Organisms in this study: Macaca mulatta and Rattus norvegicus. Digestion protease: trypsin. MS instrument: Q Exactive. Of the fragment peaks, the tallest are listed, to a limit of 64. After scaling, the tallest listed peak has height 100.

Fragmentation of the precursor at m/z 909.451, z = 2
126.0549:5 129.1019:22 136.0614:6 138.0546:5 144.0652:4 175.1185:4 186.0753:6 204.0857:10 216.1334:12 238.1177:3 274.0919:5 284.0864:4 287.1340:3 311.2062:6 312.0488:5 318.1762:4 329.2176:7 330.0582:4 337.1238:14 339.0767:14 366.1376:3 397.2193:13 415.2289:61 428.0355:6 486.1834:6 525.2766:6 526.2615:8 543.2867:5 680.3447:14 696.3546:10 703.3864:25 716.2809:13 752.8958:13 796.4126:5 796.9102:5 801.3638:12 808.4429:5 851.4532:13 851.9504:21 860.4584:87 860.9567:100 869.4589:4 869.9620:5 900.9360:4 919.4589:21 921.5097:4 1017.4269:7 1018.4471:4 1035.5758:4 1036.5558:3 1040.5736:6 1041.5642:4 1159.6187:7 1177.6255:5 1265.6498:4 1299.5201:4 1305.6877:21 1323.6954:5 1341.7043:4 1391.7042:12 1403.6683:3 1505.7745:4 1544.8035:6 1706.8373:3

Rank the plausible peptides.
{"SKIGS[Phospho]TENLKHQPGGGK": "90%", "SKIGST[Phospho]ENLKHQPGGGK": "5%"}
Positional isomers that this scan does not fully resolve.

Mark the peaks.
318.18 y4
415.23 y5 +P
543.29 y6 +Q
680.34 y7 +H
808.44 y8 +K
1035.58 y10 +NL
1265.65 y12 +TE
216.13 b2 +SK
329.22 b3 +I
1403.67 b12
129.10 y1-H2O
526.26 y6-NH3
1391.70 y14-H3PO4
696.35 y14-H3PO4(2+)
752.90 y15-H3PO4(2+)
311.21 b3-H2O
1040.57 b10-H3PO4
1177.63 b11-H3PO4
1305.69 b12-H3PO4
860.46 precursor-H3PO4(2+)
900.94 precursor-NH3(2+)
860.96 precursor-H3PO4(2+) iso1

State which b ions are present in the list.
b2, b3 and b12.

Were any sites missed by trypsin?
2 missed: after K2 and K10.